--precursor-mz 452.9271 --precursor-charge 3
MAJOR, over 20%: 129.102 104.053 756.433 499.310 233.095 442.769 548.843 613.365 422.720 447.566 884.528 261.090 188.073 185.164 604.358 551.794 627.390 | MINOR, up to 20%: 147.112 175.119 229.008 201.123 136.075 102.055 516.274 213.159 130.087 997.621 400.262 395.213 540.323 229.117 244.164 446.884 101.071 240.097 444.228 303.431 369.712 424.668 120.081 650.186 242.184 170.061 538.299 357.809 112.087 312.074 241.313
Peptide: MEVLKEQVRPK
Reliability: very high, 99%
Mods: none
Chemical formula: C59H105N17O17S
Share of listed intensity explained: 70%
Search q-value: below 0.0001
Taxon: Bacillus atrophaeus
Ions assigned: 129.102 [y1-H2O], 104.053 [immonium M], 756.433 [y6], 499.310 [y8++], 233.095 [a2], 442.769 [y7++], 548.843 [y9++], 613.365 [y10++], 884.528 [y7], 261.090 [b2], 185.164 [internal VL-CO], 604.358 [y10-H2O++], 627.390 [y5], 147.112 [y1], 201.123 [internal EV-CO], 102.055 [immonium E], 213.159 [internal VL], 130.087 [y1-NH3], 400.262 [y3], 229.117 [internal EV], 244.164 [y2], 101.071 [immonium Q], 369.712 [y6-H2O++], 242.184 [internal LK], 112.087 [immonium R-NH3]

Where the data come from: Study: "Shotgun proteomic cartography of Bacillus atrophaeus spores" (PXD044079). Sample from Bacillus atrophaeus ATCC 9372. Sample conditions: strain: ATCC 9372; material: spores; extract: SDS-PAGE single band, trypsin digest. The digestion used trypsin. What were the spectra measured on? Q Exactive HF.